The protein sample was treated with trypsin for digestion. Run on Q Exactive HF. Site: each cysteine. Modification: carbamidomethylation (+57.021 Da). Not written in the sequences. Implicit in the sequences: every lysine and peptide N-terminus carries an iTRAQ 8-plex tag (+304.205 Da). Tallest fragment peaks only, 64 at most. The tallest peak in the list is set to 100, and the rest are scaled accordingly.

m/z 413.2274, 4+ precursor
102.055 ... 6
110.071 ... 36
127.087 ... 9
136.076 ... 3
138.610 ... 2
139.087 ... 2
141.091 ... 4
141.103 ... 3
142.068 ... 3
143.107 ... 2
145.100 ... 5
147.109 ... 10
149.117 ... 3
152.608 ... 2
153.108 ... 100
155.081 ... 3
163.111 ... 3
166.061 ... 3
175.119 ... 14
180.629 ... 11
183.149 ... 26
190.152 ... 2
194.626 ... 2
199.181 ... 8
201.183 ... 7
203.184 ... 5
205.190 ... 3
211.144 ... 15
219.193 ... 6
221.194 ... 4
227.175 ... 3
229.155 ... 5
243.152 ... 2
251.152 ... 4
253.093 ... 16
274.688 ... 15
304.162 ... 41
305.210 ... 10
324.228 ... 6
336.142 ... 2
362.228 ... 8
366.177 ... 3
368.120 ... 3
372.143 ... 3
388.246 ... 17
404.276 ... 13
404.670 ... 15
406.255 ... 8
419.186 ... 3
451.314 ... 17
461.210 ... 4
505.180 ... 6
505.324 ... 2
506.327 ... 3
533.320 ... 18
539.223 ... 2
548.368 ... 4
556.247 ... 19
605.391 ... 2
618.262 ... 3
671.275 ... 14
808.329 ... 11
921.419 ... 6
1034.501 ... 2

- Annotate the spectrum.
  175.119,y_1
304.162,y_2
419.186,y_3
556.247,y_4
671.275,y_5
336.142,y_5^2
808.329,y_6
404.670,y_6^2
921.419,y_7
461.210,y_7^2
1034.501,y_8
406.255,b_1
539.223,y_4-NH3
324.228,internal PIL
366.177,internal LHD
368.120,internal DHD
505.180,internal HDHD
102.055,imm(E)
110.071,imm(H)
305.210,tag ion

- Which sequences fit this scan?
    TPILLHDHDER (99%)

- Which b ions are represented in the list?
  b1.